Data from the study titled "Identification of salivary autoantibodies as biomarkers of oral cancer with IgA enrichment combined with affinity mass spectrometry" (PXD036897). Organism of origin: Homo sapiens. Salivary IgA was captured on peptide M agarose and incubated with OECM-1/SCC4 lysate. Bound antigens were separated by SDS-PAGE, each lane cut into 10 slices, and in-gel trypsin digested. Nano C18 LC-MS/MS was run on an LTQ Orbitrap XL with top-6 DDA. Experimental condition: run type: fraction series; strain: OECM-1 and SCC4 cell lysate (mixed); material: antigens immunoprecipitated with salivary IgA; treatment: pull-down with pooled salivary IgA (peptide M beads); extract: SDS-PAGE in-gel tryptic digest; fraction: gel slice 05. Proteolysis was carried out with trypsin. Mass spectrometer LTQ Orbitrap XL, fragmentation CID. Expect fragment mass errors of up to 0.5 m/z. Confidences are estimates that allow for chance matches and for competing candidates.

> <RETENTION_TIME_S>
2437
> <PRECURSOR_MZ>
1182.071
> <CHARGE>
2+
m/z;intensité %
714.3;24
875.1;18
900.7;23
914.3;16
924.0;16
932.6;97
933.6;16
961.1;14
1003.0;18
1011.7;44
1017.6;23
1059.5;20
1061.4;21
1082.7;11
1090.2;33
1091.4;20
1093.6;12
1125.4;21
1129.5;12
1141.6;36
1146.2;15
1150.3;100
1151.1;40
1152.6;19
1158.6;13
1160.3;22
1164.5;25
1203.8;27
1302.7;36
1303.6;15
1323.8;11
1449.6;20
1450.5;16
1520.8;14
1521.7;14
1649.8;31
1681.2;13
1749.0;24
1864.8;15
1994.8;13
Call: LAGKPTHVNVSVVM[Oxidation]AEVDGTC[Carbamidomethyl]Y, 99%
Mods: oxidation on M14 and carbamidomethylation on C21
Chemical formula: C101H163N27O34S2
Monoisotopic mass: 2362.1297 Da
Share of listed intensity explained: 51%
Bonds covered: 12 of 21
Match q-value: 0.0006
From protein: Isoform 1 of Immunoglobulin heavy constant alpha 1 (IGHA1, P01876-1)
Species: Homo sapiens
Peak labels: y6 = 714.3 | y8 = 914.3 | y9 = 1061.4 | y20++ = 1090.2 | y21++ = 1125.4 | b10 = 1017.6 | b12 = 1203.8 | b13 = 1302.7 | b15 = 1520.8 | b16 = 1649.8 | b17 = 1749.0 | b17++ = 875.1 | b18++ = 932.6 | b19++ = 961.1 | b20++ = 1011.7 | b9-H2O = 900.7 | b13 isotope = 1303.6 | b15 isotope = 1521.7